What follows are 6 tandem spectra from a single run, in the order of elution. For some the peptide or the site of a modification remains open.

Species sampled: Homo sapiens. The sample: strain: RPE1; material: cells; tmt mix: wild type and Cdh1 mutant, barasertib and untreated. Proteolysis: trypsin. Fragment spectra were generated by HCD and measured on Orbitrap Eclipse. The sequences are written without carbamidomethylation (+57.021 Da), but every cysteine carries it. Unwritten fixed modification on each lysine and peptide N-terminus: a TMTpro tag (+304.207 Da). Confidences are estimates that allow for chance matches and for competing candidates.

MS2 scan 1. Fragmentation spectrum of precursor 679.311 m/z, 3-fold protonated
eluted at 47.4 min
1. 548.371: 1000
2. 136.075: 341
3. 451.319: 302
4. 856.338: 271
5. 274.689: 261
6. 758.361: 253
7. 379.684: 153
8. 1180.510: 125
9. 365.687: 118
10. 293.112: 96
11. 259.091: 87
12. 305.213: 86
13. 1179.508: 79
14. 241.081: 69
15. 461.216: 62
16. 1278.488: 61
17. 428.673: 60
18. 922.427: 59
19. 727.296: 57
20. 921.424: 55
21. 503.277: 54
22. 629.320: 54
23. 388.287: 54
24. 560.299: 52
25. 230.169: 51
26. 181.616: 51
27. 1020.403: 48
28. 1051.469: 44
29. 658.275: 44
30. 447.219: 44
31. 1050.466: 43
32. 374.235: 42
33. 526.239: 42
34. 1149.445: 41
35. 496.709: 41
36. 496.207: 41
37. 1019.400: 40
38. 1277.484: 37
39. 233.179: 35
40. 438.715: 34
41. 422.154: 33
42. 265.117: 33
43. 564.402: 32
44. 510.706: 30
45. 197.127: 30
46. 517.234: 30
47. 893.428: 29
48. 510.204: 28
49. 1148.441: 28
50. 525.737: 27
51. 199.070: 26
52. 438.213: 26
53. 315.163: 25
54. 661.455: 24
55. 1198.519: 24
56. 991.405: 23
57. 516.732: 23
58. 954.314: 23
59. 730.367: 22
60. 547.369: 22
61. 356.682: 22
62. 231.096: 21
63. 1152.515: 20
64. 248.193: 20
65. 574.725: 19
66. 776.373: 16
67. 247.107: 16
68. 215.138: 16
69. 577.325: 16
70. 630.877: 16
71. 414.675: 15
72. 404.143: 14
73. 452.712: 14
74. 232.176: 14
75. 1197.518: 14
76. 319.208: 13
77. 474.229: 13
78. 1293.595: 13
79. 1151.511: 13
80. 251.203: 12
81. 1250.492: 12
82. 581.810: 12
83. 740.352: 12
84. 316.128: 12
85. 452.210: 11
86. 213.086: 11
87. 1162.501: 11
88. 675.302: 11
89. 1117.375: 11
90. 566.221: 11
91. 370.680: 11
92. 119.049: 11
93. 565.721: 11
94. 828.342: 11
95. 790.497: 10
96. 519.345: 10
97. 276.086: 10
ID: S(ph)EGS(ph)EYEEIPK
Confidence in the match: weak, 50%
Other contenders: S(ph)EGS(ph)EYEELPK [weak, 50%]
Mass alone cannot separate the I and L versions.
Marked peaks, assuming the first: imm(Y) 136.075, internal EE-CO 231.096, internal EE-H2O 241.081, internal EE 259.091, internal EY-CO 265.117, y(2)++ 274.689, internal EY 293.112, whole tag 305.213, internal EYE-H2O 404.143, internal EYE 422.154, y(1) 451.319, b(2)-H3PO4 503.277, y(2) 548.371, b(3)-H3PO4 560.299, b(3) 658.275, y(3) 661.455, b(4)-H3PO4 727.296, y(4) 790.497, b(5)-H3PO4 856.338, b(5) 954.314, b(6)-H3PO4 1019.400, b(6)-H3PO4 M+1 1020.403, b(6) 1117.375, b(7)-H3PO4 1148.441, b(8)-H3PO4 1277.484

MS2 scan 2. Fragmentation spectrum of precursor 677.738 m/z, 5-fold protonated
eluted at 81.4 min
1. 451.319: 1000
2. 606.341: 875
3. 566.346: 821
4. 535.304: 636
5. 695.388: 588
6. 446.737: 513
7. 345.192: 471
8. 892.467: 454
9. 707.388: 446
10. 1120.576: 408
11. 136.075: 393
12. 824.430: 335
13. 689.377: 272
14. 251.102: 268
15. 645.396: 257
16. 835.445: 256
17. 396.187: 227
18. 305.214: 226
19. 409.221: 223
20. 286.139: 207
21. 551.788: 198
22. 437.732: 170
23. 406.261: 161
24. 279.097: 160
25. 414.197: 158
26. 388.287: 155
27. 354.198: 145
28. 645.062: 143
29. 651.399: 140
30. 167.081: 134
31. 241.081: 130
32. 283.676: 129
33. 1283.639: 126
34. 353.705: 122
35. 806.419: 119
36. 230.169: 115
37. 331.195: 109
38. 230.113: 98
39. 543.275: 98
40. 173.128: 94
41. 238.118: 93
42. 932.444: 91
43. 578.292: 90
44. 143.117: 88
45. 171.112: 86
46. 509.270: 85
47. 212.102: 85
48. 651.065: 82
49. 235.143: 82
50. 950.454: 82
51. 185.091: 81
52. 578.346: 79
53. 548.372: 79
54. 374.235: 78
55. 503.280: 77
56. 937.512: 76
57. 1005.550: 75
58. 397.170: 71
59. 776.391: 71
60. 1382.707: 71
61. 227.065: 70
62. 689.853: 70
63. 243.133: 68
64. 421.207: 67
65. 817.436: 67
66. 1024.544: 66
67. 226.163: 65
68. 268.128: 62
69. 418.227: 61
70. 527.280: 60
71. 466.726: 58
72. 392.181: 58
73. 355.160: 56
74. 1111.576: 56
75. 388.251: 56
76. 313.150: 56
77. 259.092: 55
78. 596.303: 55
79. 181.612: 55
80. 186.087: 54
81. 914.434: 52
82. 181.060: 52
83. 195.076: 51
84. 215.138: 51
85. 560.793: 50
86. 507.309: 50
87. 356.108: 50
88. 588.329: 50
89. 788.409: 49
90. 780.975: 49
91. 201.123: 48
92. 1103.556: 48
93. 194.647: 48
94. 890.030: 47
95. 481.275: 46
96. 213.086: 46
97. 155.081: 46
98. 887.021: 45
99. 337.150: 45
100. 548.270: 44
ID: TEATQGLDYVPSAGTIS(ph)PTSSLEEDK
Confidence in the match: moderate, 80%
Other contenders: TEATQGLDYVPSAGTISPT(ph)SSLEEDK [very weak, 5%]; TEATQGLDYVPS(ph)AGTISPTSSLEEDK [very weak, 5%]
Positional isomers that this scan does not fully resolve.
From protein: Microtubule-associated protein 1A (MAP1A, P78559)
Marked peaks, assuming the first: imm(Y) 136.075, internal GL-CO 143.117, internal PS-H2O 167.081, internal GL 171.112, internal SL-CO 173.128, internal PS 185.091, internal QG 186.087, internal SL 201.123, internal TQ-H2O 212.102, internal TI 215.138, y(1)++ 226.163, internal TQ 230.113, internal EE-H2O 241.081, internal LE 243.133, internal DY-CO 251.102, internal EE 259.092, internal DY 279.097, y(2)++ 283.676, internal GLD 286.139, whole tag 305.214, internal PSAG 313.150, internal LDY 392.181, b(1) 406.261, internal QGLD 414.197, y(1) 451.319, a(2) 507.309, internal PSAGTI 527.280, b(2) 535.304, y(2) 566.346, a(3) 578.346, b(3)-H2O 588.329, b(3) 606.341, b(4)-H2O 689.377, y(10)-H3PO4++ 689.853, y(3) 695.388, b(4) 707.388, y(4)-H2O 806.419, b(5)-H2O 817.436, y(4) 824.430, b(5) 835.445, b(6) 892.467, y(5) 937.512, b(7) 1005.550, y(6) 1024.544, b(8)-NH3 1103.556, y(7) 1111.576, b(8) 1120.576, b(9) 1283.639, b(10) 1382.707

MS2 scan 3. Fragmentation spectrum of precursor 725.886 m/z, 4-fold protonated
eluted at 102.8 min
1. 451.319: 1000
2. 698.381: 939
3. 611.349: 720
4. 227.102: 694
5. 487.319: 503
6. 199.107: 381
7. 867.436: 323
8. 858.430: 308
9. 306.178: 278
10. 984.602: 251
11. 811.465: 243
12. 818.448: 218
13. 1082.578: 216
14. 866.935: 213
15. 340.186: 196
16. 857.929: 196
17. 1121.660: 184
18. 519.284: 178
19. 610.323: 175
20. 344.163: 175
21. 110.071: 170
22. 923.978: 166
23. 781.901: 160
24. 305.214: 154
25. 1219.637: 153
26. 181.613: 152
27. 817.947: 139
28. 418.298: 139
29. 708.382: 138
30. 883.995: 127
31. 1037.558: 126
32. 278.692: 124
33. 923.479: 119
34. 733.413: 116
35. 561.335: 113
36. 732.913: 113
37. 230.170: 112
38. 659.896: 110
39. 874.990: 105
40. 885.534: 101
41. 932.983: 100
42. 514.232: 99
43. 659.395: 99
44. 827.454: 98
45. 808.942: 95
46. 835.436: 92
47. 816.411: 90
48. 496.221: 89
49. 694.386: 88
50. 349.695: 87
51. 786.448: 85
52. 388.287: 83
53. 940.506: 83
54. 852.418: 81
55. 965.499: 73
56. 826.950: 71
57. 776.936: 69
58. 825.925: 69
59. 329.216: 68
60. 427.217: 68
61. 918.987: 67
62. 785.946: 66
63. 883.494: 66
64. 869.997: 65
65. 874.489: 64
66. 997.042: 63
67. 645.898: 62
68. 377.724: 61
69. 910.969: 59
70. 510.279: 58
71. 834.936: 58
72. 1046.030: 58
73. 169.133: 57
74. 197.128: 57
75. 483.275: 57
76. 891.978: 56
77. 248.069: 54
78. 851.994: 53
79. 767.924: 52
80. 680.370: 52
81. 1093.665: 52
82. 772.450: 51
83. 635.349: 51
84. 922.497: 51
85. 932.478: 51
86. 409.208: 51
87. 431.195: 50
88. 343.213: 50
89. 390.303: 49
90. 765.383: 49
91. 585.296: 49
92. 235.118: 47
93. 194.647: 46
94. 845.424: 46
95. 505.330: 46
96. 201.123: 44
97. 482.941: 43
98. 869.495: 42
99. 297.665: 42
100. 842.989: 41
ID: LS(ph)PTSLVHPVM(ox)STLPELSCK
Confidence in the match: very strong, 98%
Modified residues: phosphorylation on S2 and oxidation on M11
Backbone bonds with an ion: 12 of 19
From protein: LIM domain-containing protein 1 (LIMD1, Q9UGP4)
Marked peaks: imm(H) 110.071, internal PV-CO 169.133, internal PV 197.128, internal PT 199.107, internal SL 201.123, internal PE 227.102, internal HP 235.118, internal SC 248.069, y(2)-NH3++ 297.665, whole tag 305.214, y(2)++ 306.178, internal LPE 340.186, internal PVM(ox) 344.163, y(3)++ 349.695, a(1) 390.303, b(1) 418.298, internal PELS 427.217, internal PVM(ox)S 431.195, y(1) 451.319, b(2)-H3PO4 487.319, y(6)-H2O++ 510.279, y(6)++ 519.284, b(8)-H3PO4++ 561.335, b(2) 585.296, b(8)++ 610.323, y(2) 611.349, internal PTSLVH 635.349, b(10)-H3PO4++ 659.395, b(10)-H3PO4++ M+1 659.896, y(3)-H2O 680.370, y(3) 698.381, b(10)++ 708.382, b(11)-H3PO4++ 732.913, b(11)-H3PO4++ M+1 733.413, b(4)-H2O 765.383, b(5)-H3PO4 772.450, b(11)++ 781.901, y(4) 811.465, b(12)-H2O++ 816.411, b(13)-H3PO4++ 826.950, b(13)-H3PO4++ M+1 827.454, b(5)-H2O 852.418, b(13)-H2O++ 866.935, b(13)-H2O++ M+1 867.436, b(14)-H3PO4++ 883.494, b(14)-H3PO4++ M+1 883.995, b(6)-H3PO4 885.534, y(5)-H2O 922.497, y(5)-NH3 923.479, b(14)++ 932.478, b(14)++ M+1 932.983, y(5) 940.506, b(6)-H2O 965.499, b(7)-H3PO4 984.602, y(6) 1037.558, b(7) 1082.578, b(8)-H3PO4 1121.660, b(8) 1219.637

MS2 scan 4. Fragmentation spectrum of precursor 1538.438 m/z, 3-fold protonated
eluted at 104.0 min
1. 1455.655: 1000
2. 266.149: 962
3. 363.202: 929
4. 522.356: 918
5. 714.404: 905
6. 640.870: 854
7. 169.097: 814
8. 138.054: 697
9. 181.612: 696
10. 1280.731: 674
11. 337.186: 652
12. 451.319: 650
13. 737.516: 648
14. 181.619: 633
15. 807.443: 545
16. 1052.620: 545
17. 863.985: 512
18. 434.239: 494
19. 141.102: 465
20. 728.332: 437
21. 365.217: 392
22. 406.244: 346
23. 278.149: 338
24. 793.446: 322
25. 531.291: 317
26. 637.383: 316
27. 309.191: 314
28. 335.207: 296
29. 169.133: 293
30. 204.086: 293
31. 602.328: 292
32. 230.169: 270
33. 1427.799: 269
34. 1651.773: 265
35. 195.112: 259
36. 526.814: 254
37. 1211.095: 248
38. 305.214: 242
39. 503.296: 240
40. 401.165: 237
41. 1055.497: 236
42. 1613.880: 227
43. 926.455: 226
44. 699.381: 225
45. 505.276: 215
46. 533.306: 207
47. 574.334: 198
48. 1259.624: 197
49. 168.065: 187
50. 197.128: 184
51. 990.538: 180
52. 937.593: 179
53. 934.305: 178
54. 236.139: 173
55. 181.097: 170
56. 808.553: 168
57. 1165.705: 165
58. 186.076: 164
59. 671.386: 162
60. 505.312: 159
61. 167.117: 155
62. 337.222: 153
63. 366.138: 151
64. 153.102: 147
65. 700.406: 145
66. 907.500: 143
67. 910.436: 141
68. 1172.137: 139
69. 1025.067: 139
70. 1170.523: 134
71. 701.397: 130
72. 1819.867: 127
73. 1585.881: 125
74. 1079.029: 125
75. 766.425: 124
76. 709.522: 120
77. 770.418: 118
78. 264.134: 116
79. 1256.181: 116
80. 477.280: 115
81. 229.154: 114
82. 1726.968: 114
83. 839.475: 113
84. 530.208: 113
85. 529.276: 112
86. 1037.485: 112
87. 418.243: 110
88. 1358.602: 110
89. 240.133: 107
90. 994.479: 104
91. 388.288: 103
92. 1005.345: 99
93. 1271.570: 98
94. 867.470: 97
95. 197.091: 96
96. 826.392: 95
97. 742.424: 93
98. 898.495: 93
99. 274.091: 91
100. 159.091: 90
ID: KAEDLDFWLSTT(ph)PPPAPAPAPAPVPSTDECEDAK
Confidence in the match: moderate, 65%
Other contenders: KAEDLDFWLS(ph)TTPPPAPAPAPAPVPSTDECEDAK [very weak, 20%]; KAEDLDFWLST(ph)TPPPAPAPAPAPVPSTDECEDAK [very weak, 10%]
Positional isomers that this scan does not fully resolve.
From protein: Isoform 2 of AP-3 complex subunit delta-1 (AP3D1, O14617-2)
Marked peaks, assuming the first: internal PA-CO 141.102, imm(W) 159.091, internal PP-CO 167.117, internal PA 169.097, internal PV-CO 169.133, internal PP 195.112, internal PV 197.128, internal APA 240.133, internal PPA 266.149, whole tag 305.214, internal PAPA 337.186, internal PPPA 363.202, internal PAPV 365.217, internal PSTD 401.165, internal PPAPA 434.239, y(1) 451.319, internal PAPAPA 505.276, y(2) 522.356, b(4)++ 526.814, internal PSTDE 530.208, internal PPPAPA 531.291, internal PAPAPV 533.306, y(3) 637.383, b(6)++ 640.870, a(1) 709.522, b(7)++ 714.404, y(10)++ 728.332, b(1) 737.516, y(4) 766.425, b(8)++ 807.443, b(2) 808.553, y(12)++ 826.392, b(9)++ 863.985, b(10)-H2O++ 898.495, b(10)++ 907.500, y(14)++ 910.436, y(5) 926.455, b(3) 937.593, y(16)++ 994.479, y(6)-H2O 1037.485, b(4) 1052.620, y(6) 1055.497, b(5) 1165.705, y(7) 1170.523, y(21)++ 1211.095, y(22)++ 1259.624, y(8) 1271.570, b(6) 1280.731, y(9) 1358.602, b(7) 1427.799, y(10) 1455.655, a(8) 1585.881, b(8) 1613.880, y(12) 1651.773, b(9) 1726.968, y(14) 1819.867

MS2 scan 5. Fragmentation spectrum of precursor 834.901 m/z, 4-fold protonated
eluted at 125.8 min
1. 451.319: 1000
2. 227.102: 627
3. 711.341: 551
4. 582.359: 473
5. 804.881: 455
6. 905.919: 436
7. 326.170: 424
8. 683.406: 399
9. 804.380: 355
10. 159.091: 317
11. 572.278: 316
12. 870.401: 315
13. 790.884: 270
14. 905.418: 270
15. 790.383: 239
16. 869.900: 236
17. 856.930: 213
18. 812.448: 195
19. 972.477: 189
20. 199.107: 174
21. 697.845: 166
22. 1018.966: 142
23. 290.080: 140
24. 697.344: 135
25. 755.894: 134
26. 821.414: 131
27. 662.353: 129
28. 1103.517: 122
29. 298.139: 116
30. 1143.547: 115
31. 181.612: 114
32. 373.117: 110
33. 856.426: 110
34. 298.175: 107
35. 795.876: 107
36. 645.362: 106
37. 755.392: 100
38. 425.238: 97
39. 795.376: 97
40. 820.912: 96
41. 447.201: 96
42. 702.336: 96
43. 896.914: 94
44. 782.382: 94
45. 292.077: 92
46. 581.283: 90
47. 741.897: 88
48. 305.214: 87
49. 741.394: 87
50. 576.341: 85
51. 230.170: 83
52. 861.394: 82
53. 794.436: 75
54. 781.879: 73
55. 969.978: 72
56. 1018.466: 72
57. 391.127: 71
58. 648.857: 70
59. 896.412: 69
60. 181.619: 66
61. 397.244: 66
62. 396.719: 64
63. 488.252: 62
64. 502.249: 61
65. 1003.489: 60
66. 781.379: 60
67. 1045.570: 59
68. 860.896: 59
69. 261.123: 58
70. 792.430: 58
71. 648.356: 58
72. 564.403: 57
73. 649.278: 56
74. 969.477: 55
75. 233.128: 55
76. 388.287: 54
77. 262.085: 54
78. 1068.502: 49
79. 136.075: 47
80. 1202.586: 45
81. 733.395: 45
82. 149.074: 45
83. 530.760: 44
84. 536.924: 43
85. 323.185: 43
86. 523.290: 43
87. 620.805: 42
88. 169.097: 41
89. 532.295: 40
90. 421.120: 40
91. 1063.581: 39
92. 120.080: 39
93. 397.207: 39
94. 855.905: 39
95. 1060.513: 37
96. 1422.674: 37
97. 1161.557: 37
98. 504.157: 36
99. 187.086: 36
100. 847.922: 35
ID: RDS(ph)FIGTPYWMAPEVVMCETMK
Confidence in the match: very strong, 99%
Modified residues: phosphorylation on S3
Backbone bonds with an ion: 16 of 21
From protein: Serine/threonine-protein kinase 10 (STK10, O94804)
Marked peaks: imm(F) 120.080, imm(Y) 136.075, imm(W) 159.091, internal AP 169.097, internal TP 199.107, internal PE 227.102, internal PY-CO 233.128, internal PY 261.123, internal CE-CO 262.085, internal CE 290.080, internal MC 292.077, internal APE 298.139, whole tag 305.214, b(3)-H3PO4++ 323.185, internal PEV 326.170, internal CET-H2O 373.117, internal CET 391.127, b(4)-H3PO4++ 396.719, internal APEV 397.207, internal MCE 421.120, internal PEVV 425.238, internal PYW 447.201, y(1) 451.319, b(5)++ 502.249, b(6)++ 530.760, b(7)-H3PO4++ 532.295, b(7)-H2O++ 572.278, b(2) 576.341, b(7)++ 581.283, y(2) 582.359, b(8)-H2O++ 620.805, b(3)-H3PO4 645.362, internal PYWMA 649.278, b(9)-H3PO4++ 662.353, y(3) 683.406, b(9)-H2O++ 702.336, b(9)++ 711.341, b(10)-H3PO4++ 755.392, b(10)-H3PO4++ M+1 755.894, y(11)-H2O++ 790.884, b(4)-H3PO4 792.430, y(4)-H2O 794.436, b(10)-H2O++ 795.376, b(10)-H2O++ M+1 795.876, b(10)++ 804.380, b(10)++ M+1 804.881, y(4) 812.448, b(11)-H3PO4++ 820.912, b(11)-H3PO4++ M+1 821.414, b(12)-H3PO4++ 856.426, b(12)-H3PO4++ M+1 856.930, b(11)-H2O++ 860.896, b(11)-NH3++ 861.394, b(11)++ 869.900, b(11)++ M+1 870.401, b(12)-H2O++ 896.412, b(12)-H2O++ M+1 896.914, b(12)++ 905.418, b(12)++ M+1 905.919, b(14)-H3PO4++ 969.477, b(14)-H3PO4++ M+1 969.978, y(5) 972.477, b(5) 1003.489, b(14)++ 1018.466, b(14)++ M+1 1018.966, b(6) 1060.513, b(7)-H3PO4 1063.581, y(6) 1103.517, b(7)-H2O 1143.547, b(7) 1161.557, y(7) 1202.586

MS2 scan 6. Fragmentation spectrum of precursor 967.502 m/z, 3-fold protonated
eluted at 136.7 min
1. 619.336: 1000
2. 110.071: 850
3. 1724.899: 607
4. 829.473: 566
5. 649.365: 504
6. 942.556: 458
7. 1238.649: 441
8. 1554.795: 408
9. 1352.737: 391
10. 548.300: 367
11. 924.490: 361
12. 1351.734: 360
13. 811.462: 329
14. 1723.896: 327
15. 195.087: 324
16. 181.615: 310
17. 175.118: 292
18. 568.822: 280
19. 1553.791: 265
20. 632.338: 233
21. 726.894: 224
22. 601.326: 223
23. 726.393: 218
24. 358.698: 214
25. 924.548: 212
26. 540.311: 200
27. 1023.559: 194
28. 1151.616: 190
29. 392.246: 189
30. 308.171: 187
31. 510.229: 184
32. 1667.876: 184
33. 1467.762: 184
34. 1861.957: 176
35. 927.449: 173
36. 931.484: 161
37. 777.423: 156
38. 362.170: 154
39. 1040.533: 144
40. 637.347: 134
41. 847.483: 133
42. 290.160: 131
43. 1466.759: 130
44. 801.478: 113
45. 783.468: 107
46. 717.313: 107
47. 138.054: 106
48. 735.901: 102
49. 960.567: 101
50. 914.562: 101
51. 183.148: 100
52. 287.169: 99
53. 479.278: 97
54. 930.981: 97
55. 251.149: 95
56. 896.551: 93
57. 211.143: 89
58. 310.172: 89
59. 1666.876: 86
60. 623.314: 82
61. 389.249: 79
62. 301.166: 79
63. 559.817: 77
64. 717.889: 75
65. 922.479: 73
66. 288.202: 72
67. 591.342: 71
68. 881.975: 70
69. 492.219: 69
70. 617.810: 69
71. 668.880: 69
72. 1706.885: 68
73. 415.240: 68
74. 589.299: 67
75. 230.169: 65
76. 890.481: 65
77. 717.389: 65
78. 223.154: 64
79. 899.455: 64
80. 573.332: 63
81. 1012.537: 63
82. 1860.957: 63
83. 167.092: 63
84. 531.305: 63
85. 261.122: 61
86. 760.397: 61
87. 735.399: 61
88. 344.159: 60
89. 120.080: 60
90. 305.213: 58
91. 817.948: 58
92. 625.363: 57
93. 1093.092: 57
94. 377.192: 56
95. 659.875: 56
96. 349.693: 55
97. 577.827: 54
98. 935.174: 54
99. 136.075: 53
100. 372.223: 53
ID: SSS(ph)APLIHGLSDLSQVFQPYTLR
Confidence in the match: strong, 95%
Modified residues: phosphorylation on S3
Backbone bonds with an ion: 19 of 22
From protein: PABIR family member 2 (PABIR2, Q7Z309)
Marked peaks: imm(H) 110.071, imm(F) 120.080, imm(Y) 136.075, internal HG-CO 167.092, y(1) 175.118, internal PL-CO 183.148, internal HG 195.087, internal PL 211.143, internal IH-CO 223.154, internal IH 251.149, internal PY 261.122, y(2) 288.202, whole tag 305.213, internal IHG 308.171, internal PYT-H2O 344.159, internal PYT 362.170, y(3)-NH3 372.223, y(3) 389.249, b(1) 392.246, b(2) 479.278, b(8)-H3PO4++ 540.311, b(3)-H3PO4 548.300, b(9)-H3PO4++ 568.822, b(8)++ 589.299, b(9)++ 617.810, b(4)-H3PO4 619.336, b(10)-H3PO4++ 625.363, y(5)-NH3 632.338, y(5) 649.365, b(11)-H3PO4++ 668.880, b(4) 717.313, b(12)-H3PO4++ 726.393, b(12)-H3PO4++ M+1 726.894, y(6)-NH3 760.397, y(6) 777.423, b(6)-H3PO4 829.473, b(15)-H3PO4++ 890.481, a(6) 899.455, y(7) 924.490, b(6) 927.449, y(16)++ 930.981, y(16)++ M+1 931.484, b(7)-H3PO4 942.556, a(7) 1012.537, y(8) 1023.559, b(7) 1040.533, y(9) 1151.616, y(10) 1238.649, y(11) 1351.734, y(11) M+1 1352.737, y(12) 1466.759, y(12) M+1 1467.762, y(13) 1553.791, y(13) M+1 1554.795, y(14) 1666.876, y(15)-NH3 1706.885, y(15) 1723.896, y(15) M+1 1724.899, y(16) 1860.957